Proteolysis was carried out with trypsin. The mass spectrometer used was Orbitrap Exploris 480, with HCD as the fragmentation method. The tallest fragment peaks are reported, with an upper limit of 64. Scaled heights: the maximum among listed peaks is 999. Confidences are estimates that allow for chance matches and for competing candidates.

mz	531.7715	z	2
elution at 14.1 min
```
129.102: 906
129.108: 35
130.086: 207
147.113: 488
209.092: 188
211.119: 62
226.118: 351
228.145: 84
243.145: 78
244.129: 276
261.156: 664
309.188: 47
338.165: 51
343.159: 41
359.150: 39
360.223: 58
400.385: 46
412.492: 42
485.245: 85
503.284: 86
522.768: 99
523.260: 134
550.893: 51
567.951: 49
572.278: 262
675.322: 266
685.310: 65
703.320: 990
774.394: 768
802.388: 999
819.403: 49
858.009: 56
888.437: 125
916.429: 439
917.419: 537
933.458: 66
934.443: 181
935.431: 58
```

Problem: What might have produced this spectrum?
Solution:
- ARQESMVNK - 0.99

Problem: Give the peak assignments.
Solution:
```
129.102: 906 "y1-H2O+"
129.108: 35 "none"
130.086: 207 "y1-NH3+"
147.113: 488 "y1+"
209.092: 188 "none"
211.119: 62 "b2-NH3+"
226.118: 351 "none"
228.145: 84 "b2+"
243.145: 78 "y2-H2O+"
244.129: 276 "y2-NH3+"
261.156: 664 "y2+"
309.188: 47 "none"
338.165: 51 "none"
343.159: 41 "b6-H2O++"
359.150: 39 "none"
360.223: 58 "y3+"
400.385: 46 "none"
412.492: 42 "none"
485.245: 85 "b4+"
503.284: 86 "none"
522.768: 99 "precursor-H2O++"
523.260: 134 "precursor-NH3++"
550.893: 51 "none"
567.951: 49 "none"
572.278: 262 "b5+"
675.322: 266 "a6+"
685.310: 65 "b6-H2O+"
703.320: 990 "b6+"
774.394: 768 "a7+"
802.388: 999 "b7+"
819.403: 49 "none"
858.009: 56 "none"
888.437: 125 "a8+"
916.429: 439 "b8+"
917.419: 537 "none"
933.458: 66 "none"
934.443: 181 "none"
935.431: 58 "none"
```

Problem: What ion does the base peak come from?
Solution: The signal at m/z 802.388 is annotated b7+: the first 7 residues (ARQESMV), charge 1+.

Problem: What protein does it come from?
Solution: E3 SUMO-protein ligase RanBP2-like (LOC113492734, A0A7E5VD10), residues 1376 to 1384.